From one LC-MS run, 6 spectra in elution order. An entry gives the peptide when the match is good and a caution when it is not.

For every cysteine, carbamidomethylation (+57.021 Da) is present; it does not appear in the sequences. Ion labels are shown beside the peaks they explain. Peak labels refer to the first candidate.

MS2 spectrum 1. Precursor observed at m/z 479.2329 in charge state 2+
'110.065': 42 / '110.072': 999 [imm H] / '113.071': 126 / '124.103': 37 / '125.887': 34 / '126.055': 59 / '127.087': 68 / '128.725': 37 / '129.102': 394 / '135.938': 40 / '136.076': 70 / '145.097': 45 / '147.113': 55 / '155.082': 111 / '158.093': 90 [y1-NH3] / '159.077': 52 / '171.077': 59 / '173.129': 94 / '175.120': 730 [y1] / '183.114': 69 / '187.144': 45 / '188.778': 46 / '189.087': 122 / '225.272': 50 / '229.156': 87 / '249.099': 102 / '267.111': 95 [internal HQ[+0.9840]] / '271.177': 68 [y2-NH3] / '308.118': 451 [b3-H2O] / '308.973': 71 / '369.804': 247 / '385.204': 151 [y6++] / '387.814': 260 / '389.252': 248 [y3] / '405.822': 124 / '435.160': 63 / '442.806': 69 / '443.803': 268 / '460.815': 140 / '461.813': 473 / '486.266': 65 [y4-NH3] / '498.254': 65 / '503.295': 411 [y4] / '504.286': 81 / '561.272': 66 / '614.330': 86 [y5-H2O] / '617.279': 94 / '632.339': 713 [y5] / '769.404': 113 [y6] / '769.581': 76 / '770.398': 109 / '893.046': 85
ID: GMHQ[+0.9840]NTLR
Chance of being right: 0.85
Other candidates: GMHQN[+0.9840]TLR (confidence 0.15)
Positional isomers that this scan does not fully resolve.
Chemical formula: C38H64N14O13S
Cleavages seen: 5 of 7
Protein match: 60S ribosomal export protein NMD3 (NMD3, Q96D46)
Protein positions: 180-187
Protein's organism: Homo sapiens

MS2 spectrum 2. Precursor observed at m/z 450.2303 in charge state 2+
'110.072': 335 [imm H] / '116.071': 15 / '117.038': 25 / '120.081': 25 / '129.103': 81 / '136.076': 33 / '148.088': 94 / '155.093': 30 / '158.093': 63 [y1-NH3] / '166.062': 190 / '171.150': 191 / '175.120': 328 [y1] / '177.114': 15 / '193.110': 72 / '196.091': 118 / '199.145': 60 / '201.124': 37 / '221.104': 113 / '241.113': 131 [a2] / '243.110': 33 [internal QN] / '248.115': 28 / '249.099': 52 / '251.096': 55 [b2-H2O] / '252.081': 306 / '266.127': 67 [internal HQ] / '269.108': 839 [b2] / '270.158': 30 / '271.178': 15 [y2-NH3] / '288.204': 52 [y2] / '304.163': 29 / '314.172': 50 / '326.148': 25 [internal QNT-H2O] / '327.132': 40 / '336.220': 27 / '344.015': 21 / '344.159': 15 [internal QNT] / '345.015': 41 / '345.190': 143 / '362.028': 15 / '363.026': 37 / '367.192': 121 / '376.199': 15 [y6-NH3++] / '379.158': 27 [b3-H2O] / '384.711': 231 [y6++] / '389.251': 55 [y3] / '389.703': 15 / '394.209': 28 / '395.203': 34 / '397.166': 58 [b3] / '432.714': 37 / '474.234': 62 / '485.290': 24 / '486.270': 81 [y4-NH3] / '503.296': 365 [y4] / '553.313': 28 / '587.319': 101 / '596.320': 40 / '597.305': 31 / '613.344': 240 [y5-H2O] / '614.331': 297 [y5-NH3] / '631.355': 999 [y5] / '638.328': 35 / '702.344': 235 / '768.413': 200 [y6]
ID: MHQNTLR
Chance of being right: 0.99
Chemical formula: C36H62N14O11S
Cleavages seen: 6 of 6
Protein match: 60S ribosomal export protein NMD3 (NMD3, Q96D46)
Protein positions: 181-187
Protein's organism: Homo sapiens

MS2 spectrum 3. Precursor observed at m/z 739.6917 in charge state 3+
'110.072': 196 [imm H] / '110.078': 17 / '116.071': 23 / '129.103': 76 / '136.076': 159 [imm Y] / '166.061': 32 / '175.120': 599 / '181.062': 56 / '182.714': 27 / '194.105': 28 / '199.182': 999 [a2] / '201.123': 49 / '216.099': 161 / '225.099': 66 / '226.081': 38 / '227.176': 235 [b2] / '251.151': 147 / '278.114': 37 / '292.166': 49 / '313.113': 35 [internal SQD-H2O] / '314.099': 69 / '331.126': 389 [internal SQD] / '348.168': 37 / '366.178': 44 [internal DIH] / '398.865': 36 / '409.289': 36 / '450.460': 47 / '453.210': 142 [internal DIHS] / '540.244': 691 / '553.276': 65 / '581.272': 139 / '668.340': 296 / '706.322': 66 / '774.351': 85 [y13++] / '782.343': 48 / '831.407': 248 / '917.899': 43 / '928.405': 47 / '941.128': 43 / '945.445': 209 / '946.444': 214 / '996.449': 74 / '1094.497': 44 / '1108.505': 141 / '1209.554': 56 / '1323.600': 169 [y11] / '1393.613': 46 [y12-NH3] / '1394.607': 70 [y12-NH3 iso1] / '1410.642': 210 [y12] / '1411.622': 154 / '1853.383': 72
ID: LISQDIHSNTYNYKSTFSV
Chance of being right: 0.60

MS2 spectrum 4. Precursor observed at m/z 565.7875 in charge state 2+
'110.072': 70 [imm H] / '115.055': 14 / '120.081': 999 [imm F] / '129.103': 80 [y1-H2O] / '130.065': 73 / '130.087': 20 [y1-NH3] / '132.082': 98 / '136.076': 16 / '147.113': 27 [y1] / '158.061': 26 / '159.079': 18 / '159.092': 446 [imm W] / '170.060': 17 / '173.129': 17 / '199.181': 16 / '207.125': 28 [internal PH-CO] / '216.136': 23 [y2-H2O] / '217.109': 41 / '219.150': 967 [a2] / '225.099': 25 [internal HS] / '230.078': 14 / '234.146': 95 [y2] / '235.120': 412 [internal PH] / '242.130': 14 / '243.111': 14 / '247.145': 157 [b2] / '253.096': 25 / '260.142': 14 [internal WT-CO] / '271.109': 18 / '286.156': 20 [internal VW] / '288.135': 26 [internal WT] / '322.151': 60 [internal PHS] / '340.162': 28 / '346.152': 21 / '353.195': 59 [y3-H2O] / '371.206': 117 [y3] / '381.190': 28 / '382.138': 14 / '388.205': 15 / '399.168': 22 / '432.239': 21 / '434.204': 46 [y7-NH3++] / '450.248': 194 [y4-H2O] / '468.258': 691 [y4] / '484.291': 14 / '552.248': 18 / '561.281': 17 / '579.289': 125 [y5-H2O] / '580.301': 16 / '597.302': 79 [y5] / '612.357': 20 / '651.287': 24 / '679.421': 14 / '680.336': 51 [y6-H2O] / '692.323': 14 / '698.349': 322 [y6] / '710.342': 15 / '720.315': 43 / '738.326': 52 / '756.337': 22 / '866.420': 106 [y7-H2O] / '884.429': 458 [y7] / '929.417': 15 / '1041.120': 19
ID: FVWTEPHSK
Chance of being right: 0.99
Chemical formula: C54H75N13O14
Cleavages seen: 7 of 8
Protein match: 60S ribosomal export protein NMD3 (NMD3, Q96D46)
Protein positions: 100-108
Protein's organism: Homo sapiens

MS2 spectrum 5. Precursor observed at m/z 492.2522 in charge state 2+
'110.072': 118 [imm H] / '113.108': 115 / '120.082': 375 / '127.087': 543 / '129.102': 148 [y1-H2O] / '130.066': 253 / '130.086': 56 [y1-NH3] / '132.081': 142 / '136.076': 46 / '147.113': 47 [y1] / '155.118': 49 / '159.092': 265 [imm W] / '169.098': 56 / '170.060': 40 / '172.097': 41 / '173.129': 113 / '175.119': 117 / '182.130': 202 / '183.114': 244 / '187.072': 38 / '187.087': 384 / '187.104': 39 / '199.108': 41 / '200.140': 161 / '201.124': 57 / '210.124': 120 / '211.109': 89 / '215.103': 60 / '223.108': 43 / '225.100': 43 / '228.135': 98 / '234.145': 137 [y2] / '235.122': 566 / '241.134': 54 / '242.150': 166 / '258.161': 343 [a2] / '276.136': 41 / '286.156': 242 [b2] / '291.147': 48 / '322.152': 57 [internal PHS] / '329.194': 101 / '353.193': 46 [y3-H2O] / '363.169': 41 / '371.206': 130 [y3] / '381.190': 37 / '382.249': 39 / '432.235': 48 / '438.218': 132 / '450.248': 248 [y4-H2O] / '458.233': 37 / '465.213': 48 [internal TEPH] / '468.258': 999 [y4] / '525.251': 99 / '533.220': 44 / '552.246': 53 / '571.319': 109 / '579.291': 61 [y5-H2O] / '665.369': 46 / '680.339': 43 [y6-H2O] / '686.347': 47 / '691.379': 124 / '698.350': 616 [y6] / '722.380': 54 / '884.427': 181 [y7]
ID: VWTEPHSK
Chance of being right: 0.99
Chemical formula: C45H66N12O13
Cleavages seen: 6 of 7
Protein match: 60S ribosomal export protein NMD3 (NMD3, Q96D46)
Protein positions: 101-108
Protein's organism: Homo sapiens

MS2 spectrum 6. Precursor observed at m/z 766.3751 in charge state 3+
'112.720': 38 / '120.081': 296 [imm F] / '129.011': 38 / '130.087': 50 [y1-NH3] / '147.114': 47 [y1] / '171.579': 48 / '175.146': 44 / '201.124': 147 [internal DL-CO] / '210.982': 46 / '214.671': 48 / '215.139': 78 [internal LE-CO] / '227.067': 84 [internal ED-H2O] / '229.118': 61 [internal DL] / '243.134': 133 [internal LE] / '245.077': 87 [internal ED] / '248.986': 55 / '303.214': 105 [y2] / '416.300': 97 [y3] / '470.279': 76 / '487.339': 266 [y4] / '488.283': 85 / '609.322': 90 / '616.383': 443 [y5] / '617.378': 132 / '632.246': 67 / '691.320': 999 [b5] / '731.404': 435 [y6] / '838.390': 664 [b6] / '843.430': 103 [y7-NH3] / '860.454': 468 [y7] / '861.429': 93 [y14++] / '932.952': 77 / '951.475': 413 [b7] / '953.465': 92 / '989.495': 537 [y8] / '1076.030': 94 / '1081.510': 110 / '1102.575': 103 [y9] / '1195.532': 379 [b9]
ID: RQYQDFLEDLEEDEAIRK
Chance of being right: 0.99
Chemical formula: C99H153N27O36
Cleavages seen: 13 of 17
Protein match: 60S ribosomal export protein NMD3 (NMD3, Q96D46)
Protein positions: 437-454
Protein's organism: Homo sapiens

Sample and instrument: The biological material was derived from Homo sapiens. Method used for fragmentation: HCD.